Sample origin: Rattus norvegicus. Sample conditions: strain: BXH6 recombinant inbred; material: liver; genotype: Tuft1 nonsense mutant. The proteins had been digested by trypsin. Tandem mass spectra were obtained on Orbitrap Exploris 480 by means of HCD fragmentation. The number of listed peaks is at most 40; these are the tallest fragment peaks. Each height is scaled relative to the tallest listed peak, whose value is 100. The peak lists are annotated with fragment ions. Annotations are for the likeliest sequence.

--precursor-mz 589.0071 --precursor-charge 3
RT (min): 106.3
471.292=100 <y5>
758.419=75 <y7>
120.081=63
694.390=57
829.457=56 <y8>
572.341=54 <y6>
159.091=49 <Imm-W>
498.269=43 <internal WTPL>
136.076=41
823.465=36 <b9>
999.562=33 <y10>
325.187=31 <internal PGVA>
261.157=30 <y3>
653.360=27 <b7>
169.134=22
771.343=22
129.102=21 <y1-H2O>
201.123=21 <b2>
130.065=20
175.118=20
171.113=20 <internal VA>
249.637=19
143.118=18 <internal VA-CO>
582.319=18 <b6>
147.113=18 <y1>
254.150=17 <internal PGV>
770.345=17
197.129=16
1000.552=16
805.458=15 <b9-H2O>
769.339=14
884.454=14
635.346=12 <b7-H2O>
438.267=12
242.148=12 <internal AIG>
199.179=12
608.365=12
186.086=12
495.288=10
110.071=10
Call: LSQPGVAIGLAWTPLGGK (99%)
Chemical formula: C82H133N21O22 | Monoisotopic mass: 1763.9934 Da | Backbone bonds with an ion: 11 of 17 | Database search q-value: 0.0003 | Order taken from the database: L1-S2, Q3-V6, P14-L15